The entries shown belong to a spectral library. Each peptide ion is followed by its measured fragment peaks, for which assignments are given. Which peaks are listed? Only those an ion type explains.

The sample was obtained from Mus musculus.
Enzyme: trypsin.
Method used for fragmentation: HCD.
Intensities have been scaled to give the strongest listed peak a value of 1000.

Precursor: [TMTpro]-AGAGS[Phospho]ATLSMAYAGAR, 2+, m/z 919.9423
870.95;1000 precursor-H3PO4++
1111.55;94 y(11)+
1365.65;92 y(15)-H3PO4+
376.25;90 b(1)+
630.35;62 b(5)-H3PO4+
175.12;59 y(1)+
348.26;57 a(1)+
1237.59;57 y(13)-H3PO4+
305.21;54 intact tag
433.27;47 b(2)+
1040.51;46 y(10)+
826.39;37 y(8)+
504.31;36 b(3)+
561.33;33 b(4)+
910.94;33 precursor-H2O++
1308.64;31 y(14)-H3PO4+
939.47;29 y(9)+
1180.57;27 y(12)-H3PO4+
1204.63;26 b(11)-H3PO4+
739.36;25 y(7)+
537.28;23 y(5)+
Estimated confidence: high